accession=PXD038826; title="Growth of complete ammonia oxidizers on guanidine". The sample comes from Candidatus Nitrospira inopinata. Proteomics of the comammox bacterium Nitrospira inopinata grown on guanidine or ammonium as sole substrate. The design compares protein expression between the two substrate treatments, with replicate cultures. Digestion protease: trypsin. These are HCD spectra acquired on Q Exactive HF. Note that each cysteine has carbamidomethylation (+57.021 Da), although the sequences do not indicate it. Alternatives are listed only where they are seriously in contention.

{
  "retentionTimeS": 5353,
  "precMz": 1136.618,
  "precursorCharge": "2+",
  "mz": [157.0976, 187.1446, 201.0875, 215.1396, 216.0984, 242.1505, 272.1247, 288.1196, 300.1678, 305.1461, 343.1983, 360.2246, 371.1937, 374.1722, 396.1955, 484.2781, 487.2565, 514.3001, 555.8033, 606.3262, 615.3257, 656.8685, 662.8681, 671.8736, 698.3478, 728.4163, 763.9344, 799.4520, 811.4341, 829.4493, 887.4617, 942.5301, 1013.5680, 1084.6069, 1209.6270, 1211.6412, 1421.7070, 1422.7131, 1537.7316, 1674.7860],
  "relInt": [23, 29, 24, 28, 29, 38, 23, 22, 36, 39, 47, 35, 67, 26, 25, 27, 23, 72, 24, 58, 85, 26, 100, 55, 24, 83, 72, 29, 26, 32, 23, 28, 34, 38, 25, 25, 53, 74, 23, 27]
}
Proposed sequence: TIQK[Carbamyl]PFELQTLLAAVAAETNA (confidence 75%); or another sequence or form (confidence 25%)
Measured neutral mass: 2271.221 Da
Interpreted peaks: b11-H2O 2+ at 662.87, b10 2+ at 615.33, b12 2+ at 728.42, b4 at 514.30, b13 2+ at 763.93, int(ELQ) at 371.19, b10-H2O 2+ at 606.33, b11 2+ at 671.87, b3 at 343.20, y3 at 305.15, int(IQ) at 242.15, int(QK[Carbamyl]) at 300.17, int(TN) at 216.10, a2 at 187.14, b14 2+ at 799.45, b2 at 215.14, int(PFE) at 374.17, b10-H2O at 1211.64, int(AE) at 201.09, b7 at 887.46, int(PFEL) at 487.26, int(AAE) at 272.12, y3-NH3 at 288.12